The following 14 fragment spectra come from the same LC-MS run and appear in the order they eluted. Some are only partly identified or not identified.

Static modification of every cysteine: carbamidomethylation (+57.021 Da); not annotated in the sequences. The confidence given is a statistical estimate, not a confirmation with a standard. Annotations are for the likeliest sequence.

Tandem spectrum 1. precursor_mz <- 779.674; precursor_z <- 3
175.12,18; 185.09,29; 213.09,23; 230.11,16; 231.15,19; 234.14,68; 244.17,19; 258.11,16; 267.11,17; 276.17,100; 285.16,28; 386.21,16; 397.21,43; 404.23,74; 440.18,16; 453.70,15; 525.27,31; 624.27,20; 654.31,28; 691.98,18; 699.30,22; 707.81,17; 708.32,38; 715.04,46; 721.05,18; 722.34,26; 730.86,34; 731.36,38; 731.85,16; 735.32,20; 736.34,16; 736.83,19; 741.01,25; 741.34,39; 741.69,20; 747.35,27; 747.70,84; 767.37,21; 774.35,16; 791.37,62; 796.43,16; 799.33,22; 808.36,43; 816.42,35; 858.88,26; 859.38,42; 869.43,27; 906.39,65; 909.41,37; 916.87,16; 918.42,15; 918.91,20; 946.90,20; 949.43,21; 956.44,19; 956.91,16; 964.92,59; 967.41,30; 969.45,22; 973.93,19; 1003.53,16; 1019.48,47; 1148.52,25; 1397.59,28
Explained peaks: 234.14 -> y2; 276.17 -> b2; 397.21 -> y3; 404.23 -> b3; 453.70 -> y7²⁺; 525.27 -> y4; 654.31 -> y5; 707.81 -> b13-NH3²⁺; 774.35 -> y6-NH3; 791.37 -> y6; 906.39 -> y7; 916.87 -> y16²⁺; 1019.48 -> y8; 1148.52 -> y9
What it could be:
- FKQTTGSGS(+79.97)SQELDHEQYSK	very weak, 30%
- FKQTTGSGSS(+79.97)QELDHEQYSK	very weak, 25%
- FKQTTGS(+79.97)GSSQELDHEQYSK	very weak, 25%
- FKQTT(+79.97)GSGSSQELDHEQYSK	very weak, 15%

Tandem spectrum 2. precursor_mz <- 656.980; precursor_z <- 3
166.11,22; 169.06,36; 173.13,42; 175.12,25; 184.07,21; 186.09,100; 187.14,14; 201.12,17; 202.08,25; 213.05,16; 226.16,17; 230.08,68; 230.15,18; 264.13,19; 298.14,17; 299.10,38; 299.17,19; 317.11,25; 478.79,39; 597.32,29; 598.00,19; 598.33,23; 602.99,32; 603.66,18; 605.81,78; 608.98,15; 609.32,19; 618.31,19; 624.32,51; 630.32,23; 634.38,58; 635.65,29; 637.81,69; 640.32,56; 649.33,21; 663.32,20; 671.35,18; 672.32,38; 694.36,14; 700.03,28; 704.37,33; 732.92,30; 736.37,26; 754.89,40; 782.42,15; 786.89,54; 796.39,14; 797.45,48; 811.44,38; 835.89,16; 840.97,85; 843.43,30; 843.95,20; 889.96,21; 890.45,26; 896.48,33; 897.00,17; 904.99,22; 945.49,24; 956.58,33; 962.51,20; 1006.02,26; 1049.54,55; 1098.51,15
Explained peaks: 166.11 -> y2²⁺; 169.06 -> b2-NH3; 175.12 -> y1; 186.09 -> b2; 299.17 -> b3; 605.81 -> y10-CH4SO²⁺; 624.32 -> prec-H3PO4³⁺; 635.65 -> prec-CH4SO³⁺; 637.81 -> y10²⁺; 672.32 -> y11-H3PO4²⁺; 736.37 -> y12-H3PO4²⁺; 786.89 -> y13-H3PO4²⁺; 835.89 -> y13²⁺; 843.43 -> y14-H3PO4²⁺
What it could be:
- GQLTKS(+79.97)PLAQM(+15.99)EEERR	strong, 90%
Molecular formula: C77H134N25O31PS; Cleavages seen: 5 of 15; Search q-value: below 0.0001

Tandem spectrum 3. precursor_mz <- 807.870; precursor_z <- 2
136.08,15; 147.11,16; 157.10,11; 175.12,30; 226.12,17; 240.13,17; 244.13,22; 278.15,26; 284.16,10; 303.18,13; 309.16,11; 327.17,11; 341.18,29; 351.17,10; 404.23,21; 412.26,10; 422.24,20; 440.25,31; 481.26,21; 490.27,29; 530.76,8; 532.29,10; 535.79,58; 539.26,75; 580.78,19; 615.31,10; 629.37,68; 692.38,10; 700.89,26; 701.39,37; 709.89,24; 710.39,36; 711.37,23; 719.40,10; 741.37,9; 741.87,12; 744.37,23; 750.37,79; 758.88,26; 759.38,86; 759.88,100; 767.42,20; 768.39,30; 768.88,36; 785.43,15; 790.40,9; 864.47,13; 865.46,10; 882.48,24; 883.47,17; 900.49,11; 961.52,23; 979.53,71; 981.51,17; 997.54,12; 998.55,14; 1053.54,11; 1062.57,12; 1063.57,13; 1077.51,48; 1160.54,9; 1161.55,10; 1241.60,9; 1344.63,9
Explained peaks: 157.10 -> b2; 175.12 -> y1; 226.12 -> b3-H2O; 244.13 -> b3; 303.18 -> y2; 404.23 -> y3; 440.25 -> b5-H3PO4; 490.27 -> y9-H3PO4²⁺; 539.26 -> y9²⁺; 580.78 -> y10-H3PO4²⁺; 629.37 -> y5; 758.88 -> prec-H3PO4²⁺; 785.43 -> y7-H3PO4; 882.48 -> y8-H3PO4; 979.53 -> y9-H3PO4; 1077.51 -> y9; 1160.54 -> y10-H3PO4; 1161.55 -> y10-H3PO4 M+1
What it could be:
- VGSLT(+79.97)PPSS(+79.97)PKTQR	strong, 90%
- VGSLT(+79.97)PPS(+79.97)SPKTQR	very weak, 10%
Molecular formula: C62H109N19O27P2; Cleavages seen: 7 of 13

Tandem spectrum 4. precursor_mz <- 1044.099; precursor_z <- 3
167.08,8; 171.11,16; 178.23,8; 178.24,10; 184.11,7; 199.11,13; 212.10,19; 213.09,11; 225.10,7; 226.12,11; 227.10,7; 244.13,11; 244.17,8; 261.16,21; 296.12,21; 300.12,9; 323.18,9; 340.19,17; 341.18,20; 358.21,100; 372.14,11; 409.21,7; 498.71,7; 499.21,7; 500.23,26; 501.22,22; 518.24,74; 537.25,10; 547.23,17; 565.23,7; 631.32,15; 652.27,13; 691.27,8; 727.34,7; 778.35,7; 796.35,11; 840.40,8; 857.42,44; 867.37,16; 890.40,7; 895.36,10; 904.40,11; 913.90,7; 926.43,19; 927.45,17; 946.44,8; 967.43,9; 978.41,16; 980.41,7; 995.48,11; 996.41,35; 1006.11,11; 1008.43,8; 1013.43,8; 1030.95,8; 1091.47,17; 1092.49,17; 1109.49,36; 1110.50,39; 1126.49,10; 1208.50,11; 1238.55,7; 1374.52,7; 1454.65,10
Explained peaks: 171.11 -> a2; 184.11 -> internal NP-CO; 199.11 -> b2; 212.10 -> internal NP; 213.09 -> internal PD; 225.10 -> internal HS; 227.10 -> internal PE; 244.13 -> y2-NH3; 261.16 -> y2; 296.12 -> b3-H2O; 341.18 -> y3-NH3; 358.21 -> y3; 372.14 -> internal CPN; 498.71 -> b10²⁺; 499.21 -> b10²⁺ M+1; 501.22 -> y4-NH3; 518.24 -> y4; 547.23 -> b6-H2O; 631.32 -> y5; 652.27 -> b7; 691.27 -> internal PSS(+79.97)PEI; 727.34 -> b14²⁺; 840.40 -> y7-NH3; 857.42 -> y7; 867.37 -> b9; 926.43 -> y8-H3PO4; 996.41 -> b10; 1091.47 -> b11-H2O; 1109.49 -> b11; 1110.50 -> b11 M+1; 1208.50 -> y10
What it could be:
- TPDGGHSSQEIKSETSS(+79.97)NPSS(+79.97)PEICPNK	weak, 55%
- TPDGGHSSQEIKSETS(+79.97)SNPSS(+79.97)PEICPNK	very weak, 20%
- TPDGGHSSQEIKSET(+79.97)SSNPSS(+79.97)PEICPNK	very weak, 10%

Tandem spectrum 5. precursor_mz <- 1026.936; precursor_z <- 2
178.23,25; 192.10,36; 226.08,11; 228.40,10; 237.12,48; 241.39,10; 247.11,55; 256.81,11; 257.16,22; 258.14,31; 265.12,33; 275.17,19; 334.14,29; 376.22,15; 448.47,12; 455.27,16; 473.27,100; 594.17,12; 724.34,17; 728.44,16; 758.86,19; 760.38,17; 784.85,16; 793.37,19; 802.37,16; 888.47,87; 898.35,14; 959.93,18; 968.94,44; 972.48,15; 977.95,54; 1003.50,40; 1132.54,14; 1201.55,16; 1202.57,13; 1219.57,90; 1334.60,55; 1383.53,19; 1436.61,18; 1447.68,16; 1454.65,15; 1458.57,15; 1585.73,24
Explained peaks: 237.12 -> a2; 247.11 -> b2-H2O; 257.16 -> y2-H2O; 258.14 -> y2-NH3; 265.12 -> b2; 275.17 -> y2; 334.14 -> b3-H2O; 376.22 -> y3; 455.27 -> y4-H2O; 473.27 -> y4; 724.34 -> y12²⁺; 728.44 -> y6; 758.86 -> y13-H3PO4²⁺; 802.37 -> y14-H3PO4²⁺; 888.47 -> y7; 977.95 -> prec-H3PO4²⁺; 1003.50 -> y8; 1132.54 -> y9; 1201.55 -> y10-H2O; 1202.57 -> y10-NH3; 1219.57 -> y10; 1334.60 -> y11; 1383.53 -> b12-H3PO4; 1447.68 -> y12
What it could be:
- YTSSS(+79.97)LDSEDCRVPTQK	strong, 85%
- YTSS(+79.97)SLDSEDCRVPTQK	very weak, 10%
Molecular formula: C80H130N23O36PS; Cleavages seen: 11 of 16

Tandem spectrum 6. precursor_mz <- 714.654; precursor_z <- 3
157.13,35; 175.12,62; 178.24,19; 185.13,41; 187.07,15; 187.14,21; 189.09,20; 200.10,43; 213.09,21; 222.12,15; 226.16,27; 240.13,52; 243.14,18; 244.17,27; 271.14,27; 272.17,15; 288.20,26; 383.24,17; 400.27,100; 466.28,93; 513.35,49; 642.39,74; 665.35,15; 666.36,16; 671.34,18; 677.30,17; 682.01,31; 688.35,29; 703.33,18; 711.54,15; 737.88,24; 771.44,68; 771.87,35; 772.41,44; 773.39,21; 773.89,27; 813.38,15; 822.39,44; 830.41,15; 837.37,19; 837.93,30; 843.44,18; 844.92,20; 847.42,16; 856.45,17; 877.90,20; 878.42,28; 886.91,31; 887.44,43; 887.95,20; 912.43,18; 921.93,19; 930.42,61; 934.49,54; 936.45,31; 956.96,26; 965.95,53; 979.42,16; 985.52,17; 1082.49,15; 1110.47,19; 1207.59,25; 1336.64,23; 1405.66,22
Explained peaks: 157.13 -> a2; 175.12 -> y1; 185.13 -> b2; 187.07 -> internal EG; 226.16 -> internal PK; 244.17 -> a3; 383.24 -> y3-NH3; 400.27 -> y3; 513.35 -> y4; 642.39 -> y5; 703.33 -> y12-H3PO4²⁺; 771.44 -> y6; 771.87 -> y13-H3PO4²⁺; 822.39 -> y14-H3PO4²⁺; 837.37 -> b8-H3PO4; 886.91 -> y15-H3PO4²⁺; 930.42 -> y16-H3PO4²⁺; 934.49 -> y7; 965.95 -> y17-H3PO4²⁺; 979.42 -> y16²⁺; 1110.47 -> b11-H3PO4; 1207.59 -> y10; 1336.64 -> y11; 1405.66 -> y12-H3PO4
What it could be:
- IASETHS(+79.97)EGSEYEELPKR	strong, 95%
Molecular formula: C87H137N24O37P; Cleavages seen: 9 of 17

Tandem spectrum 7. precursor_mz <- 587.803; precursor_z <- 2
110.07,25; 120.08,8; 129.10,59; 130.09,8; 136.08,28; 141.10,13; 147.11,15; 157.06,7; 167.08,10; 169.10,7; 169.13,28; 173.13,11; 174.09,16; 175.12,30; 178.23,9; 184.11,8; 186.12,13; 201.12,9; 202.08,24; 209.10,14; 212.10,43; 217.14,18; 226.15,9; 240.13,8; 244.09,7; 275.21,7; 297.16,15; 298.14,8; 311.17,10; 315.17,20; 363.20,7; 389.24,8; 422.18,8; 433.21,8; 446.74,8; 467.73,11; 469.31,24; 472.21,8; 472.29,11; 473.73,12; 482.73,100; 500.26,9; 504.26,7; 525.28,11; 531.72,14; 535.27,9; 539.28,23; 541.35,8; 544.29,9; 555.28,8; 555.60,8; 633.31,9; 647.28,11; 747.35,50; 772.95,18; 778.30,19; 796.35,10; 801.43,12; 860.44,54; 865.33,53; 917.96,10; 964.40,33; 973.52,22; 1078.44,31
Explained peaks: 129.10 -> y1-H2O; 130.09 -> y1-NH3; 147.11 -> y1; 174.09 -> a2; 202.08 -> b2; 297.16 -> b3-H2O; 298.14 -> b3-NH3; 315.17 -> b3; 389.24 -> y3; 504.26 -> y4; 633.31 -> y5; 747.35 -> y6; 860.44 -> y7; 973.52 -> y8
What it could be:
- NSLLNEDLEK	very strong, 99%
Molecular formula: C49H83N13O20; Cleavages seen: 7 of 9; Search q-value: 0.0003

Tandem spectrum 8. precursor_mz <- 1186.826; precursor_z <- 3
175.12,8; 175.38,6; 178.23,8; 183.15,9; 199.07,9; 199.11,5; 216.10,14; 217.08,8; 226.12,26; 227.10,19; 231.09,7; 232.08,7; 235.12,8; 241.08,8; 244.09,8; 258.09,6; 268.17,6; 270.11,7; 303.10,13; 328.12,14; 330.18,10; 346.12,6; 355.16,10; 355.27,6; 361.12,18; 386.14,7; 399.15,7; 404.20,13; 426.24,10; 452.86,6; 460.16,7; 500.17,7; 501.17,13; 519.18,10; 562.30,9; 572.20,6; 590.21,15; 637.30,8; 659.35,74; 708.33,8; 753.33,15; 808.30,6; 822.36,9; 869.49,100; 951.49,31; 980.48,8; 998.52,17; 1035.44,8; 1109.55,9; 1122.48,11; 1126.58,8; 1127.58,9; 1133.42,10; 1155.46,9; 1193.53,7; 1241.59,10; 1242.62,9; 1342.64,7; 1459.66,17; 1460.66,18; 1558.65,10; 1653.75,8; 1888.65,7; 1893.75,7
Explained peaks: 175.12 -> y1; 199.07 -> b2-NH3; 216.10 -> b2; 328.12 -> internal EDT-H2O; 330.18 -> y7²⁺; 346.12 -> internal EDT; 355.16 -> internal QEP; 426.24 -> y9-H2O²⁺; 562.30 -> y6; 659.35 -> y7; 869.49 -> y9; 998.52 -> y10; 1109.55 -> y11-NH3; 1126.58 -> y11; 1127.58 -> y11 M+1; 1155.46 -> b10; 1241.59 -> y12; 1342.64 -> y13
What it could be:
- SQSELDDQHDYDS(+79.97)VASDEDTDQEPLPSAGATR	very weak, 30%
- SQSELDDQHDYDSVAS(+79.97)DEDTDQEPLPSAGATR	very weak, 25%
- SQSELDDQHDY(+79.97)DSVASDEDTDQEPLPSAGATR	very weak, 15%
- SQS(+79.97)ELDDQHDYDSVASDEDTDQEPLPSAGATR	very weak, 15%

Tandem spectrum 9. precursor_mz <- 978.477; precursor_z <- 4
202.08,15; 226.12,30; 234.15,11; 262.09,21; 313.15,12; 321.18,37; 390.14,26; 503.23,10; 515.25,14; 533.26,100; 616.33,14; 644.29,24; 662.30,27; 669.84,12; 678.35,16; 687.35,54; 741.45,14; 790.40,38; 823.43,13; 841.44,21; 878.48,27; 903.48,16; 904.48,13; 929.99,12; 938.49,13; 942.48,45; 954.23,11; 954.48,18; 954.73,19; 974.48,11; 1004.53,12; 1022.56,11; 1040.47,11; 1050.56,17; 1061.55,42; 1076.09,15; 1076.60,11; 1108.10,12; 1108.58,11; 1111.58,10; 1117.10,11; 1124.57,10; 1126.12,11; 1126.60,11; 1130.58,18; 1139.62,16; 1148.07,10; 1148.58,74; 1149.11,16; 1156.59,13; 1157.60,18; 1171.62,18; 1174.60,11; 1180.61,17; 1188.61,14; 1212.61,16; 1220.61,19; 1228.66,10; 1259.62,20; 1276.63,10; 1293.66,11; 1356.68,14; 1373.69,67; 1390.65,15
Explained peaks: 226.12 -> internal PQ; 234.15 -> y2; 262.09 -> b2; 313.15 -> internal PQS; 321.18 -> y3; 390.14 -> b3; 503.23 -> b4; 515.25 -> y5-H2O; 533.26 -> y5; 644.29 -> y6-H2O; 662.30 -> y6; 678.35 -> y13-H2O²⁺; 687.35 -> y13²⁺; 790.40 -> y7; 841.44 -> b7-H3PO4; 903.48 -> y8; 942.48 -> b8-H3PO4; 1004.53 -> y9; 1040.47 -> b8; 1061.55 -> y10; 1130.58 -> y11-H2O; 1148.58 -> y11; 1156.59 -> b20-H3PO4²⁺; 1174.60 -> y31³⁺; 1220.61 -> b21-H3PO4²⁺; 1259.62 -> y12-NH3; 1276.63 -> y12; 1356.68 -> y13-NH3; 1373.69 -> y13; 1390.65 -> b12-H3PO4
What it could be:
- M(+15.99)NQLLS(+79.97)RTPALS(+79.97)PQRPLTTQQPQSGTLKEPDSSK	weak, 55%
- M(+15.99)NQLLSRT(+79.97)PALS(+79.97)PQRPLTTQQPQSGTLKEPDSSK	very weak, 35%

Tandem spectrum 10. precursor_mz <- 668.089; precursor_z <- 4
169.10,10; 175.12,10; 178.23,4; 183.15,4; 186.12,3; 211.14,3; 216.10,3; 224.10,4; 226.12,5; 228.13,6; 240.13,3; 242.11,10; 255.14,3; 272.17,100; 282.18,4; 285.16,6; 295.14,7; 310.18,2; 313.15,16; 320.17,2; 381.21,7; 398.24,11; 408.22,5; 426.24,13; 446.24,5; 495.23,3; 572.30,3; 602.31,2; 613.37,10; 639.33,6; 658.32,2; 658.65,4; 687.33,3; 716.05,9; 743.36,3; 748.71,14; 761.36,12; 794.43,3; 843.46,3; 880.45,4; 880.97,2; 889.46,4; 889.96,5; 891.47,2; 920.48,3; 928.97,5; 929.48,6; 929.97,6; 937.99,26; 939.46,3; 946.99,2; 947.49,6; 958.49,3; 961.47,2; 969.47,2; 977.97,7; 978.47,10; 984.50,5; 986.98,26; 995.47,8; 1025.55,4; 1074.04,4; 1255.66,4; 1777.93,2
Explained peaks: 169.10 -> internal PA; 175.12 -> y1; 183.15 -> internal LP-CO; 211.14 -> internal LP; 224.10 -> b3-H2O; 226.12 -> internal GPA; 242.11 -> b3; 255.14 -> y2-NH3; 272.17 -> y2; 282.18 -> internal PAL; 285.16 -> a4; 295.14 -> b4-H2O; 313.15 -> b4; 320.17 -> y8³⁺; 398.24 -> a5; 408.22 -> b5-H2O; 426.24 -> b5; 748.71 -> y20³⁺; 843.46 -> y7; 958.49 -> y8; 1074.04 -> y19²⁺; 1255.66 -> y11
What it could be:
- SGPALPPEGTLARS(+79.97)PSIDSIQKDPR	moderate, 75%
- SGPALPPEGT(+79.97)LARSPSIDSIQKDPR	very weak, 10%

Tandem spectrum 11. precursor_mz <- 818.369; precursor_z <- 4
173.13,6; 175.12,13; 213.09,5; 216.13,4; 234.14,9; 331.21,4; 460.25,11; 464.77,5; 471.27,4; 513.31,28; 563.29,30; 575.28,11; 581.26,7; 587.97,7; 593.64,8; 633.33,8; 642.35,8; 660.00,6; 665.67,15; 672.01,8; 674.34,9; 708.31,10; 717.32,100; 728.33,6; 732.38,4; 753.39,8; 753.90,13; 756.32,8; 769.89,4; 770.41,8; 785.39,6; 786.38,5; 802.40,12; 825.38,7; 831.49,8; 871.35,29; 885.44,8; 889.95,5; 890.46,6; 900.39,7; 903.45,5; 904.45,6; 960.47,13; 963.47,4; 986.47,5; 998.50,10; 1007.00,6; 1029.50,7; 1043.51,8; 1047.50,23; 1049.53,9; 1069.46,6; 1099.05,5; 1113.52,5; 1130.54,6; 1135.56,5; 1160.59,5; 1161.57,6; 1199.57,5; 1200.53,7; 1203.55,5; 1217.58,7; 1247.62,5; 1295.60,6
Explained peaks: 175.12 -> y1; 513.31 -> y4; 642.35 -> y5; 717.32 -> b7; 753.39 -> y6-NH3; 770.41 -> y6; 885.44 -> y7; 900.39 -> b9-H3PO4; 1043.51 -> y9; 1113.52 -> y10-NH3; 1130.54 -> y10; 1199.57 -> y11-H2O; 1217.58 -> y11
What it could be:
- GDADTRTNS(+79.97)PDLDSQSLSLSSGTDQEPLQR	weak, 60%
- GDADT(+79.97)RTNSPDLDSQSLSLSSGTDQEPLQR	very weak, 5%
- GDADTRTNSPDLDSQS(+79.97)LSLSSGTDQEPLQR	very weak, 5%
- GDADTRTNSPDLDS(+79.97)QSLSLSSGTDQEPLQR	very weak, 5%

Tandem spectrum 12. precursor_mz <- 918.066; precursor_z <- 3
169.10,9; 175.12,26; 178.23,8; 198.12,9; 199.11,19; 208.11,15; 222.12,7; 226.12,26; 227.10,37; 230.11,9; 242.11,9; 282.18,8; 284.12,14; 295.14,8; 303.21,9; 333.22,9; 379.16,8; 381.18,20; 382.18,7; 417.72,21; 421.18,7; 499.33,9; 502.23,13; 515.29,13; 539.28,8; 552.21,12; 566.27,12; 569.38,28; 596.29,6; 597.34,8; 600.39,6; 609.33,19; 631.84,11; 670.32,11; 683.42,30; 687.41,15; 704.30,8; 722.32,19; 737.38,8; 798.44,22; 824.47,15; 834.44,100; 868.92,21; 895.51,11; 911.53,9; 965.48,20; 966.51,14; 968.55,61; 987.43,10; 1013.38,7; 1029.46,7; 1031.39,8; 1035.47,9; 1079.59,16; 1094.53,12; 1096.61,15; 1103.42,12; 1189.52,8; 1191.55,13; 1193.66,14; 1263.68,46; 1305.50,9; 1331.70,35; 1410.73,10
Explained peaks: 175.12 -> y1; 230.11 -> b2; 282.18 -> internal PAL; 284.12 -> b3-NH3; 552.21 -> b10²⁺; 566.27 -> b5; 569.38 -> y5; 597.34 -> y11²⁺; 631.84 -> y12-H3PO4²⁺; 683.42 -> y6; 722.32 -> b7-H3PO4; 798.44 -> y7; 911.53 -> y8; 968.55 -> y9; 1079.59 -> y10-NH3; 1096.61 -> y10; 1103.42 -> b10; 1193.66 -> y11; 1305.50 -> b12
What it could be:
- TQAQHSS(+79.97)PGEMASS(+79.97)PQGLDNPALLR	weak, 60%
- TQAQHS(+79.97)SPGEMASS(+79.97)PQGLDNPALLR	very weak, 25%
- TQAQHSS(+79.97)PGEMAS(+79.97)SPQGLDNPALLR	very weak, 10%

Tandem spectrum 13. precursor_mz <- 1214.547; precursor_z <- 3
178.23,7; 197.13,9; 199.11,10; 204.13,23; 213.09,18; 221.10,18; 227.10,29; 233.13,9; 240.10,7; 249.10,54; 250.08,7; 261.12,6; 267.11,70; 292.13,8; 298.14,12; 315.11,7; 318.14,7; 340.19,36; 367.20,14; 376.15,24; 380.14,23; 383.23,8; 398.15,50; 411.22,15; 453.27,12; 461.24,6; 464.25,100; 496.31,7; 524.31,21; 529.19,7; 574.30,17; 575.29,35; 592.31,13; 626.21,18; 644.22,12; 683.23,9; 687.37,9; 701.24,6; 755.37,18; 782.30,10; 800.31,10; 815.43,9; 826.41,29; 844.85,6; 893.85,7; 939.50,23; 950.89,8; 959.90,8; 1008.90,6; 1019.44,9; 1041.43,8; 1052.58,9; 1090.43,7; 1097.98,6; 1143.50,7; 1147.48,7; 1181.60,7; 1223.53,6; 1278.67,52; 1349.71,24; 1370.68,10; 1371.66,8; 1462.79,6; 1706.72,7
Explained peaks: 199.11 -> internal PE-CO; 204.13 -> y2; 213.09 -> internal PD; 227.10 -> internal PE; 233.13 -> internal PY-CO; 249.10 -> b2-H2O; 261.12 -> internal PY; 267.11 -> b2; 292.13 -> internal YQ; 298.14 -> internal APE; 318.14 -> internal PYG; 340.19 -> internal PEI; 367.20 -> y3; 376.15 -> internal PDY; 380.14 -> b3-H2O; 398.15 -> b3; 411.22 -> internal IAPE; 453.27 -> internal PEII; 464.25 -> y4; 524.31 -> internal PEIIA; 529.19 -> b4; 575.29 -> y5-NH3; 592.31 -> y5; 626.21 -> b5-H2O; 644.22 -> b5; 683.23 -> b6-H2O; 687.37 -> internal PEIIAY; 701.24 -> b6; 755.37 -> y6; 782.30 -> b7-H2O; 800.31 -> b7; 826.41 -> y7; 893.85 -> b15-H2O²⁺; 939.50 -> y8; 959.90 -> b17-H3PO4²⁺; 1041.43 -> b18-H3PO4²⁺; 1052.58 -> y9; 1090.43 -> b18²⁺; 1097.98 -> b19-H3PO4²⁺; 1278.67 -> y11; 1349.71 -> y12; 1462.79 -> y13; 1706.72 -> b15-H3PO4
What it could be:
- EHMMDGVTTRTFCGT(+79.97)PDYIAPEIIAYQPYGK	moderate, 65%
- EHMMDGVTT(+79.97)RTFCGTPDYIAPEIIAYQPYGK	very weak, 10%
- EHMMDGVTTRT(+79.97)FCGTPDYIAPEIIAYQPYGK	very weak, 10%
- EHMMDGVT(+79.97)TRTFCGTPDYIAPEIIAYQPYGK	very weak, 10%

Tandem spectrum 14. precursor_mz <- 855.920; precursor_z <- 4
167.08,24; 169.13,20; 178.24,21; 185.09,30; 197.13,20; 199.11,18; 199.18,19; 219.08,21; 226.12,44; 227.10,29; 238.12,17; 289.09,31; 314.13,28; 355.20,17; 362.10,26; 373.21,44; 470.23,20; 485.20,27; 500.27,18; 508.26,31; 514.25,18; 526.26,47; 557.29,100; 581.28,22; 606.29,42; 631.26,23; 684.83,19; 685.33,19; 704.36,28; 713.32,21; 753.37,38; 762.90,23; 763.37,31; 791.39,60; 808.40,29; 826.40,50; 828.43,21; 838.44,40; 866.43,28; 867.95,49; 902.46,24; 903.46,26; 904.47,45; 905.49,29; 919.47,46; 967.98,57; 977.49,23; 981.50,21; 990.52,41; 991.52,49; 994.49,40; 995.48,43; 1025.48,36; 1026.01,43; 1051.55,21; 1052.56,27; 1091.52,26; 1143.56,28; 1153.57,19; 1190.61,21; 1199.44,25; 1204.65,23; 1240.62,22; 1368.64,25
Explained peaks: 199.18 -> a2; 314.13 -> internal PTD; 355.20 -> y3-H2O; 373.21 -> y3; 485.20 -> internal PNSGE; 514.25 -> internal PTDLS; 557.29 -> y5; 704.36 -> y6; 791.39 -> y7; 826.40 -> b8; 904.47 -> y8; 994.49 -> b10; 1051.55 -> y9; 1052.56 -> y9 M+1; 1091.52 -> b11; 1190.61 -> b12; 1240.62 -> y23-H2O²⁺
What it could be:
- ILDPNSGEPAPVLSS(+79.97)PTPTDLSTFLSFPSPEK	weak, 40%
- ILDPNSGEPAPVLSSPT(+79.97)PTDLSTFLSFPSPEK	very weak, 20%
- ILDPNSGEPAPVLS(+79.97)SPTPTDLSTFLSFPSPEK	very weak, 10%
- ILDPNSGEPAPVLSSPTPTDLS(+79.97)TFLSFPSPEK	very weak, 10%

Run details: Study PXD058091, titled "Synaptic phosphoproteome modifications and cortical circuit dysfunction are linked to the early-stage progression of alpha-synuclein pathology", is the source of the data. Derived from Mus musculus. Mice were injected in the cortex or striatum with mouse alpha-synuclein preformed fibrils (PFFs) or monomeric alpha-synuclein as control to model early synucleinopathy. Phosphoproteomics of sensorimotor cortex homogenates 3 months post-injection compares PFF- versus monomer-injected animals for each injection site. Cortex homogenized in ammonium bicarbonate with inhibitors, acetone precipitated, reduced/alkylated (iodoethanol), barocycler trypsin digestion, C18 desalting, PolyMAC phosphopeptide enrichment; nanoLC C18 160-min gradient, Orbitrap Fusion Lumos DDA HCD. Sample conditions: strain: C57; material: sensorimotor cortex homogenate; treatment: alpha-synuclein preformed fibrils; time: 3 months post-injection; extract: phosphopeptide enrichment (PolyMAC). Proteolytic enzyme: trypsin. Instrument: Orbitrap Fusion Lumos, HCD.